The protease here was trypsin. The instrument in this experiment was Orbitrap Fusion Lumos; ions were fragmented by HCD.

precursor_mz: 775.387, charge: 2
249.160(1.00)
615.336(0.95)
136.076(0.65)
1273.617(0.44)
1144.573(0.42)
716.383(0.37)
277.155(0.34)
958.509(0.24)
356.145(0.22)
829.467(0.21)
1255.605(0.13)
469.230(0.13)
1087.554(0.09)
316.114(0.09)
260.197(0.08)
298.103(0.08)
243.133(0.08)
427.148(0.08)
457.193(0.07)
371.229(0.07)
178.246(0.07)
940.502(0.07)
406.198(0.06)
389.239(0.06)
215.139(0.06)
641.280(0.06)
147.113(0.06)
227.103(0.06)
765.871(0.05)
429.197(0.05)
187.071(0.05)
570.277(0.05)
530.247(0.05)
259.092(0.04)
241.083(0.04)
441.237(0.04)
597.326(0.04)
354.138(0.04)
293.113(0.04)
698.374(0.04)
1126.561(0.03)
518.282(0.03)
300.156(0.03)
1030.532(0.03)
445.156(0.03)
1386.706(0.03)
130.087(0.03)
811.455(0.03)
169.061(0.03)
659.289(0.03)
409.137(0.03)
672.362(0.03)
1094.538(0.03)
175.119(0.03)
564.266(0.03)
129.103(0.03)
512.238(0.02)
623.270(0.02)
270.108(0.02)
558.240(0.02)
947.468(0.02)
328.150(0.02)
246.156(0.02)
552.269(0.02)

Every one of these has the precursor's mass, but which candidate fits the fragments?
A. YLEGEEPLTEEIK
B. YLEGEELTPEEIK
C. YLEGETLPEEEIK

B

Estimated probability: 99%
Interpreted peaks: 147.113 is y1+; 260.197 is y2+; 389.239 is y3+; 518.282 is y4+; 615.336 is y5+; 716.383 is y6+; 829.467 is y7+; 958.509 is y8+; 1087.554 is y9+; 1144.573 is y10+; 1273.617 is y11+; 1386.706 is y12+; 277.155 is b2+; 406.198 is b3+; 129.103 is y1-H2O+; 130.087 is y1-NH3+; 371.229 is y3-H2O+; 597.326 is y5-H2O+; 698.374 is y6-H2O+; 811.455 is y7-H2O+; 940.502 is y8-H2O+; 1126.561 is y10-H2O+; 1255.605 is y11-H2O+; 249.160 is a2+; 169.061 is int. EG-H2O; 187.071 is int. EG; 215.139 is int. LT; 227.103 is int. PE; 241.083 is int. EE-H2O; 243.133 is int. LE; 259.092 is int. EE; 298.103 is int. EGE-H2O; 300.156 is int. LEG; 316.114 is int. EGE; 328.150 is int. TPE; 356.145 is int. PEE; 429.197 is int. LEGE; 441.237 is int. ELTP; 445.156 is int. EGEE; 457.193 is int. TPEE; 469.230 is int. PEEI; 136.076 is immonium Y